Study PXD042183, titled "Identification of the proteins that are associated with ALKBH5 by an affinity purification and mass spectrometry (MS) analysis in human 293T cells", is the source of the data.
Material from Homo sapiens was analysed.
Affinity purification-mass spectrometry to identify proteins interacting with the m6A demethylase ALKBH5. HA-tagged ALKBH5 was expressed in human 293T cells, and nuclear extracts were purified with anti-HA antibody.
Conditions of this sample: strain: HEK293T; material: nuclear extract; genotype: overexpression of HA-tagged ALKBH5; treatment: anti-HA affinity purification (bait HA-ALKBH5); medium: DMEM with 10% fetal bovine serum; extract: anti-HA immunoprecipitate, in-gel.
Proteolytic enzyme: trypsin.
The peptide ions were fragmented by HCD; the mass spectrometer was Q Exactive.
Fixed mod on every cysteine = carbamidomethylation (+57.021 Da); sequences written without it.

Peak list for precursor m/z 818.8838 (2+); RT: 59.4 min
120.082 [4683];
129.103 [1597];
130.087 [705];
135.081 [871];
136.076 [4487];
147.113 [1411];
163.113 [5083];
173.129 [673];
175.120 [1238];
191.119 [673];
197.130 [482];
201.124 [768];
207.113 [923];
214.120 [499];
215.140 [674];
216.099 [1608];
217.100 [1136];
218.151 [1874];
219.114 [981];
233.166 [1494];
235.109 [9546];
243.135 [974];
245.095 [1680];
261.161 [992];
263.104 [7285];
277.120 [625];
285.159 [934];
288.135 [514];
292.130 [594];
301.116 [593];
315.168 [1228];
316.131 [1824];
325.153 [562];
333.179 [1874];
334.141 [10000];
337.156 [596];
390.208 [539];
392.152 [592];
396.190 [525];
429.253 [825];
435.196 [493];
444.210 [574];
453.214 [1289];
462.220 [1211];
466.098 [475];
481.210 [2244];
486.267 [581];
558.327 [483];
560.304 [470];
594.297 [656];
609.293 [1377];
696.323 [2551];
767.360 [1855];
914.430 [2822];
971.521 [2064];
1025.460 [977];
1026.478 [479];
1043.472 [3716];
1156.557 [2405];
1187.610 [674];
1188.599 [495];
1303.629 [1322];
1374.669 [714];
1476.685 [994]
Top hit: [Acetyl]-GYAFIEFASFEDAK - moderate, 80%; something unlisted - very weak, 20%
Fragment assignments: Imm-F = 120.082, y1-H2O = 129.103, y1-NH3 = 130.087, Imm-Y = 136.076, y1 = 147.113, int(AF-CO) = 191.119, y2-NH3 = 201.124, int(IE-CO) = 215.140, y2 = 218.151, int(AF) = 219.114, int(FI-CO) = 233.166, a2 = 235.109, int(IE) = 243.135, b2-H2O = 245.095, int(FI) = 261.161, b2 = 263.104, int(EF) = 277.120, y3-H2O = 315.168, b3-H2O = 316.131, y3 = 333.179, b3 = 334.141, y4-H2O = 444.210, a4 = 453.214, y4 = 462.220, b4 = 481.210, b5 = 594.297, y5 = 609.293, y6 = 696.323, y7 = 767.360, y8 = 914.430, y9-H2O = 1025.460, y9 = 1043.472, y10 = 1156.557, y11 = 1303.629, y12 = 1374.669